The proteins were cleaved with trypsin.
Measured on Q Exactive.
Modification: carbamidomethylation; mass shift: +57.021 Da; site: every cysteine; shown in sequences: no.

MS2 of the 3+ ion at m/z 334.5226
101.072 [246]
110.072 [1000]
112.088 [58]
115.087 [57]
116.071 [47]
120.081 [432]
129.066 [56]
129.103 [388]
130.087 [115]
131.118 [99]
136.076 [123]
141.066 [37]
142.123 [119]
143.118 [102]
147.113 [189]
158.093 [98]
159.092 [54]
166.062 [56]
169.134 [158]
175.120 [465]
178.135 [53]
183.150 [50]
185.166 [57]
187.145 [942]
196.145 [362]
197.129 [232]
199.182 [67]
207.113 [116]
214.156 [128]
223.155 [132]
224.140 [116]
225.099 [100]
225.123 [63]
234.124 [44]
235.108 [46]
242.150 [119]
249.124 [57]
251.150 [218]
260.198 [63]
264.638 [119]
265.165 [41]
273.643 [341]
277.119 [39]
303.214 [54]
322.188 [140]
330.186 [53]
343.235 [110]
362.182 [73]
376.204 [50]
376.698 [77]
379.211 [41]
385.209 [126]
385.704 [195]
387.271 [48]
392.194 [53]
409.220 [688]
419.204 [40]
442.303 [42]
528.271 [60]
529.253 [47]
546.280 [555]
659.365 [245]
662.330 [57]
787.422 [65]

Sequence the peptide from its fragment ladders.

The neutral mass is 1000.546 Da for the 3+ precursor at m/z 334.5226.

For the y series, read from the C-terminus and start from water plus a proton (19.018):
y1 175.120: +156.102 = R
y2 322.188: +147.068 = F
y3 409.220: +87.032 = S
y4 546.280: +137.060 = H
y5 659.365: +113.085 = L/I
y6 787.422: +128.057 = Q
Gap from the last y ion to MH+: 214.13 = possibly L/I + T (order not shown)

The steps fix (214.13 Da)QLHSFR, where a mass stands for residues that they leave open. Each L may be isoleucine.

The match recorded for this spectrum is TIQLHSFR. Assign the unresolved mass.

- TI: calculated 214.132, observed 214.13
The whole peptide comes to 1000.545 Da, against 1000.546 measured.

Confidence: very high, 99%
Annotated peaks:
mz,ion
101.07,Q immonium
110.07,H immonium
112.09,R-NH3 immonium
120.08,F immonium
158.09,y1-NH3
175.12,y1
187.15,a2
197.13,b2-H2O
207.11,SF-CO internal
214.16,IQ-CO internal
223.16,LH-CO internal
225.10,HS internal
235.11,SF internal
242.15,IQ internal
251.15,LH internal
264.64,y4-H2O++
273.64,y4++
322.19,y2
330.19,y5++
379.21,QLH internal
385.21,y6-H2O++
385.70,y6-NH3++
392.19,y3-NH3
409.22,y3
528.27,y4-H2O
529.25,y4-NH3
546.28,y4
659.37,y5
787.42,y6